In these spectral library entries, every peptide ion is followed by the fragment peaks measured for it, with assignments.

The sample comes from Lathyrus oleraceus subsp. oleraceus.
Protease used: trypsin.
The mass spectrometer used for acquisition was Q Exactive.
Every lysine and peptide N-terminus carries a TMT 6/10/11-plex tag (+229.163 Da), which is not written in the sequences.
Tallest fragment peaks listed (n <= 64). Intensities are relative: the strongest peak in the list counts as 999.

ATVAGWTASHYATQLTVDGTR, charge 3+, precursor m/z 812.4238
110.072:974 [imm H]
136.076:67 [imm Y]
158.093:89 [y1-NH3]
159.077:37 [int(AS)]
159.092:285 [imm W]
175.119:243 [y1]
179.093:57
197.103:99 [int(SH-CO)]
225.098:123 [int(SH)]
230.114:74 [int(TQ)]
230.170:191 [intact tag]
242.114:34
244.108:39 [int(GW)]
253.248:157
254.125:57
255.256:187
259.267:219
273.135:120 [int(HY-CO)]
273.212:50 [a1]
296.135:34 [int(ASH)]
301.130:114 [int(HY)]
301.207:116 [b1]
333.188:999 [y3]
354.156:58
374.260:34 [a2]
385.389:205
388.162:49 [int(SHY)]
402.255:269 [b2]
408.235:41
431.189:43 [y4-NH3]
448.216:38 [y4]
449.755:33
473.328:97 [a3]
483.311:52 [b3-H2O]
501.324:369 [b3]
572.361:420 [b4]
629.382:782 [b5]
648.331:91 [y6]
761.413:100 [y7]
769.441:244
787.465:388 [a6]
815.462:360 [b6]
872.463:41
889.469:74 [y8]
898.499:101 [b7-H2O]
916.509:345 [b7]
969.538:145 [b8-H2O]
987.548:241 [b8]
990.525:236 [y9]
1017.537:34
1043.550:53 [y10-H2O]
1046.583:46 [a9]
1056.565:252 [b9-H2O]
1061.560:408 [y10]
1074.579:415 [b9]
1165.631:50
1183.647:112 [a10]
1193.626:135 [b10-H2O]
1211.633:105 [b10]
1224.627:377 [y11]
1374.697:119 [b11]
1445.739:64 [b12]
1449.721:42
1528.778:49 [b13-H2O]
Estimated probability: 0.99

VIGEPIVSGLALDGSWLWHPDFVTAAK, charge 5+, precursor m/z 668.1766
110.071:80 [imm H]
120.081:60 [imm F]
143.118:38 [int(IG-CO)]
145.097:47 [int(TA-CO)]
157.134:58 [int(LA-CO)]
159.092:133 [imm W]
170.060:21
171.113:49 [int(IG)]
173.092:38 [int(TA)]
183.149:88 [int(PI-CO)]
185.129:35 [int(LA)]
187.072:25 [int(GE)]
211.145:29 [int(PI)]
213.087:42 [int(PD)]
213.123:22
224.118:21
226.119:55 [int(VSG-H2O)]
229.118:22 [int(LD)]
230.170:152 [intact tag]
235.118:46 [int(HP)]
242.150:38 [int(GLA)]
244.129:20 [int(VSG)]
253.248:198
255.253:156
257.260:119
258.145:103 [int(SGL)]
259.269:64
284.124:20 [int(GEP)]
296.150:27 [int(WH-CO)]
300.169:29 [int(WL)]
301.244:44 [a1]
313.129:21
324.145:87 [int(WH)]
329.182:53 [int(SGLA)]
329.238:139 [b1]
332.135:43
360.154:46 [int(PDF)]
376.275:291 [y1]
428.156:20
437.230:46 [int(LWH)]
442.323:133 [b2]
447.313:411 [y2]
499.344:139 [b3]
518.350:196 [y3]
600.392:123 [a4]
619.397:208 [y4]
628.387:999 [b4]
718.466:25 [y5]
725.439:290 [b5]
767.361:36
773.370:26
810.531:121 [a6]
838.524:523 [b6]
865.536:46 [y6]
882.391:33
937.593:134 [b7]
975.604:31
1006.618:37 [b8-H2O]
1063.633:70 [b9-H2O]
1077.615:259 [y8]
1081.640:73 [b9]
1196.658:39 [y9-H2O]
1214.680:51 [y9]
1560.892:79
Estimated probability: 0.99

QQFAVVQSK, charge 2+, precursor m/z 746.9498
173.150:82
175.119:13
186.153:63
188.160:16
219.113:15 [int(FA)]
228.134:14 [int(VQ)]
229.186:12
230.170:454 [intact tag]
247.196:42
253.248:999
255.249:652
257.260:303
259.266:174
276.134:17 [int(QF)]
318.181:14 [int(FAV)]
330.144:11
330.233:130 [a1]
331.254:11
344.213:11
347.171:51 [int(QFA)]
351.312:15
358.228:277 [b1]
375.255:34
376.275:96 [y1]
387.166:13
401.217:12
429.213:15
445.297:11 [y2-H2O]
446.240:16 [int(QFAV)]
458.292:74 [a2]
463.308:150 [y2]
486.251:10
486.287:230 [b2]
535.316:10
573.355:15 [y3-H2O]
574.339:36 [y3-NH3]
591.365:118 [y3]
605.361:107 [a3]
617.369:13
633.355:207 [b3]
655.399:15
676.396:51 [a4]
687.364:22 [b4-NH3]
690.434:139 [y4]
703.394:13
704.392:322 [b4]
738.437:22 [precursor-NH3 2+]
775.463:53 [a5]
786.435:10 [b5-NH3]
789.505:72 [y5]
803.461:233 [b5]
860.540:79 [y6]
874.535:14 [a6]
902.528:95 [b6]
981.556:11
1007.611:42 [y7]
1030.588:22 [b7]
1118.635:22 [y8-NH3]
1135.664:33 [y8]
1176.853:13
1335.774:16
1336.766:20
1337.767:75
1492.890:193 [precursor]
Estimated probability: 0.99

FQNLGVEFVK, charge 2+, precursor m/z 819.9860
110.071:53
120.081:50 [imm F]
136.076:15
173.150:41
175.119:30
186.153:58
188.160:45
212.103:30
228.134:20
229.167:14
230.170:727 [intact tag]
243.109:23
248.181:17
253.248:999
255.252:885
257.260:621
259.267:521
272.172:22
286.140:21 [int(GVE)]
313.186:13
313.244:15
315.259:13
343.254:27
349.243:155 [a1]
349.304:20
351.312:25
358.265:15 [y1-H2O]
376.276:281 [y1]
377.239:256 [b1]
394.266:31
396.188:16
433.210:13 [int(GVEF)]
444.303:19
475.344:107 [y2]
477.302:67 [a2]
505.297:204 [b2]
556.365:18
574.321:14
591.342:79 [a3]
592.378:19
619.340:249 [b3]
622.413:114 [y3]
691.443:12
704.430:80 [a4]
732.425:132 [b4]
751.456:99 [y4]
761.443:18
772.419:17 [b5-NH3]
789.446:206 [b5]
843.496:14
850.523:22 [y5]
860.519:58 [a6]
888.513:91 [b6]
907.546:87 [y6]
1017.558:144 [b7]
1020.626:45 [y7]
1136.623:18 [a8]
1164.629:38 [b8]
1176.837:18
1481.842:27
1482.823:16
1483.840:43
1621.941:37
1638.958:144 [precursor]
Estimated probability: 0.99

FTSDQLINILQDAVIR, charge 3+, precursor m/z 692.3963
110.071:32
120.081:61 [imm F]
136.076:24
158.092:32 [y1-NH3]
175.119:244 [y1]
183.113:21
199.181:24
200.139:123 [int(IN-CO)]
224.103:22
228.134:120 [int(IN)]
230.170:136 [intact tag]
242.150:37 [int(QL)]
244.092:65 [int(DQ)]
253.247:166
255.255:128
257.263:122
259.268:90
271.176:78 [y2-NH3]
286.139:39 [int(DAV)]
288.203:59 [y2]
296.197:23
298.103:22
315.129:57 [int(QDA)]
331.671:25
341.218:45 [int(LIN)]
349.244:43 [a1]
357.176:68 [int(DQL)]
376.276:39
377.239:117 [b1]
387.271:29 [y3]
396.189:21
428.215:59 [int(LQDA)]
458.309:344 [y4]
460.277:21 [b2-H2O]
478.287:117 [b2]
482.261:26
547.307:69 [b3-H2O]
556.309:26 [y5-NH3]
565.318:126 [b3]
573.334:131 [y5]
608.361:51
662.335:33 [b4-H2O]
679.354:25
680.345:833 [b4]
684.365:45 [y6-NH3]
697.372:243
701.395:197 [y6]
713.402:35
780.409:189 [a5]
808.404:999 [b5]
814.478:356 [y7]
824.458:21
893.490:114 [a6]
921.488:477 [b6]
927.567:42 [y8]
1024.579:39 [y9-NH3]
1034.571:44 [b7]
1041.605:316 [y9]
1052.572:21
1145.796:21
1148.618:49 [b8]
1154.695:35 [y10]
1254.965:22
1793.582:27
Estimated probability: 0.99

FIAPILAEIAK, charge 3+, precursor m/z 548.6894
136.076:14
157.134:42 [int(IA-CO)]
173.092:36 [int(AE-CO)]
173.150:18
175.119:15
183.149:31 [int(PI-CO)]
184.061:10
185.128:51 [int(IA)]
186.153:10
197.129:33
201.087:73 [int(AE)]
211.144:18 [int(PI)]
215.139:27
230.170:238 [intact tag]
248.181:15
251.248:355
255.258:158
259.267:189
281.184:33
314.171:16 [int(LAE)]
324.229:10 [int(PIL)]
349.243:56 [a1]
351.312:17
359.249:12 [y1-NH3]
376.276:331 [y1]
377.239:229 [b1]
379.167:34
446.310:16
447.313:659 [y2]
462.328:80 [a2]
464.256:18
489.342:10
490.323:328 [b2]
492.251:61
533.364:40 [a3]
560.357:26
560.397:239 [y3]
561.360:999 [b3]
614.422:11
658.413:291 [b4]
671.430:35 [y4-H2O]
689.439:109 [y4]
743.502:173 [a5]
745.394:27
760.477:92 [y5]
770.495:21
771.497:798 [b5]
856.589:18 [a6]
873.555:17 [y6]
884.580:100 [b6]
955.618:38 [b7]
1084.664:12 [b8]
Estimated probability: 0.99